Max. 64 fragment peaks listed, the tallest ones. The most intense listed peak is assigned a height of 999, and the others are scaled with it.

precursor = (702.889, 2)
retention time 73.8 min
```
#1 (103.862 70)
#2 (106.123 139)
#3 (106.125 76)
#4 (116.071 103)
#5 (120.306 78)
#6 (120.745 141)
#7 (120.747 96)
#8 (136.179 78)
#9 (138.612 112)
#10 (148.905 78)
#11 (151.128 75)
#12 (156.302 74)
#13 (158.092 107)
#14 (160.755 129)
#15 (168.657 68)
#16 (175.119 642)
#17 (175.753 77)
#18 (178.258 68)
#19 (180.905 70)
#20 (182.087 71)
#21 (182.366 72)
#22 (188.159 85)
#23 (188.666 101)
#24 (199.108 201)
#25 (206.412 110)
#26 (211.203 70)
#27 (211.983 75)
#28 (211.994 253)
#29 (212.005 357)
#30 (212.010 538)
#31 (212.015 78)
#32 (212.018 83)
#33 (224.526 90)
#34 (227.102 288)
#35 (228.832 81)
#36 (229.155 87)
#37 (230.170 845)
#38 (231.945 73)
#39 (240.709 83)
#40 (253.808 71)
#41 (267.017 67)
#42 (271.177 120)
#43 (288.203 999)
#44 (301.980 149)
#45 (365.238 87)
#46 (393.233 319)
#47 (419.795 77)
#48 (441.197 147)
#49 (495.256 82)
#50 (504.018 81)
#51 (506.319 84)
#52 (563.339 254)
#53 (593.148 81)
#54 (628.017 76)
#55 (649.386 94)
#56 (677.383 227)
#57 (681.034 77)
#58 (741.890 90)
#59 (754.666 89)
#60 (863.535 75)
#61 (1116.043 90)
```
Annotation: 158.09 (y1-NH3); 175.12 (y1); 230.17 (cleaved tag); 271.18 (y2-NH3); 288.20 (y2); 365.24 (a1); 393.23 (b1); 441.20 (int PEVD); 506.32 (b2); 563.34 (b3); 649.39 (a4); 677.38 (b4)
Peptide candidates:
1) (+229.16)-YLGNPEVDLR (high, 99%)
PTMs: a TMT 6/10/11-plex tag on the N-terminus | Chemical formula: C60[13C]4H102N15[15N]O19 | Intensity explained: 42% | Bond coverage: 6 of 9 | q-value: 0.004 | Source protein: Mediator of RNA polymerase II transcription subunit 18 (MED18, Q9XZT1) | Location: 93-102 | Organism: Drosophila melanogaster | Neutral mass: 1403.763 Da | Residues the ladder does not order: P5-D8

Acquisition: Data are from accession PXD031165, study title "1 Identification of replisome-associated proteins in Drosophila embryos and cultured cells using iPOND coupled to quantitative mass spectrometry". Sample from Drosophila melanogaster. The sample: material: whole embryos; time: 3-5 h after egg laying (post-MZT); extract: iPOND streptavidin pull-down of EdU-labelled nascent chromatin; multiplexed conditions: EdU pulse and thymidine chase replicates. Proteins were proteolysed with trypsin. The fragments were produced by HCD.